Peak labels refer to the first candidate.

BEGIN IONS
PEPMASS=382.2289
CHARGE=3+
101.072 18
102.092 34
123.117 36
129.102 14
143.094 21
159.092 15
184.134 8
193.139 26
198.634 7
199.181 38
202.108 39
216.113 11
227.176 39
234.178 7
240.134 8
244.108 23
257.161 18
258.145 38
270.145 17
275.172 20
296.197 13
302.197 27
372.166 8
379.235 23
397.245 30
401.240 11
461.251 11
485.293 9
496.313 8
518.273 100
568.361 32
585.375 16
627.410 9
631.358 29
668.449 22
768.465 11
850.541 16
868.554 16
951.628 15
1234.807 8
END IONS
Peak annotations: y2+ at 275.17 | y3+ at 461.25 | y4+ at 518.27 | y5+ at 631.36 | b2+ at 227.18 | b6+ at 627.41 | y1-H2O+ at 129.10 | y2-H2O+ at 257.16 | y2-NH3+ at 258.15 | b3-H2O+ at 296.20 | b4-H2O+ at 397.25 | b5-H2O+ at 496.31 | a2+ at 199.18 | internal GW-CO at 216.11 | internal GW at 244.11 | internal GWQ at 372.17 | internal ISTV at 401.24 | Q immonium at 101.07 | W immonium at 159.09
Best match: IISTVIGWQK 0.99
Modified residues: none
Calculated monoisotopic mass: 1143.6652 Da
Precursor error: -0.3 ppm
Bond coverage: 5 of 9
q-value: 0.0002
Protein: Kinesin-like protein (Tb10.61.1750, Q388B7)
Location: 107-116
Protein's organism: Trypanosoma brucei

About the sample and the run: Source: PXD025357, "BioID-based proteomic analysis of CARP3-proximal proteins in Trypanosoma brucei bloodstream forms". Sample source (organism): Trypanosoma brucei. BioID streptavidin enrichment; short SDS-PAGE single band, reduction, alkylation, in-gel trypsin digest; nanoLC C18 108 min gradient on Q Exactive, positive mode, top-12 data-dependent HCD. Experimental condition: material: cells; time: bloodstream form. The peptides result from digestion with trypsin. The instrument used was Q Exactive. Fragment peaks have been charge-reduced to 1+ wherever their charge could be determined.